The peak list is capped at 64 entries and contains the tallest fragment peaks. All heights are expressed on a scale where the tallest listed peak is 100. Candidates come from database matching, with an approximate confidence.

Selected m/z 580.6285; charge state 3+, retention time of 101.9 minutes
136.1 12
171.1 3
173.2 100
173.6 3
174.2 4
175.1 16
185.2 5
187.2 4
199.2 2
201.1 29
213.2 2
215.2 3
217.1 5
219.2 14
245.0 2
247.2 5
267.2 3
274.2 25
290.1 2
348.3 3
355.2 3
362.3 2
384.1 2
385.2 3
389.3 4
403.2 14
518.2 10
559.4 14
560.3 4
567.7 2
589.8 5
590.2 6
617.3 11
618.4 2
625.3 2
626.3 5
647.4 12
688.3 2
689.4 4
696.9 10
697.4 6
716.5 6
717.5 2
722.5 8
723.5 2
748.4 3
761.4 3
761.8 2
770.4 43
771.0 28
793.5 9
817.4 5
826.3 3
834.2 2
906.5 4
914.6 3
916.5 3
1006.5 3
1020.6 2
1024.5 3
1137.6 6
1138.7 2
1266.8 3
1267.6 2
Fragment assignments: y1 +R = 175.1, y2 +V = 274.2, y3 +E = 403.2, y4 +D = 518.2, y5 +V = 617.3, y6 +V = 716.5, y7 +T = 817.4, y8 +P = 914.6, y10++ +LE(na) = 589.8, y11++ +D = 647.4, y12++ +V = 696.9, y13++ +F = 770.4, b2 +TV = 201.1, b3 +F = 348.3, b7 = 826.3, b9 +PT = 1024.5, y3-H2O = 385.2, a2 = 173.2, y5 isotope = 618.4, y6 isotope = 717.5
Leading candidate: TVFVDLEPTVVDEVR with a sodium ion in place of a proton (+21.982 Da) (unlocalised), probability 90%
Neutral mass: 1738.864 Da

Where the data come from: Species of origin: Prymnesium parvum. Sample conditions: strain: 12B1; material: lyophilized cell pellet; extract: tryptic peptides (urea/SDS lysate). The enzyme used for digestion was trypsin. Fragment spectra were generated by HCD and measured on Orbitrap Fusion. Fragment tolerance: 0.5 m/z.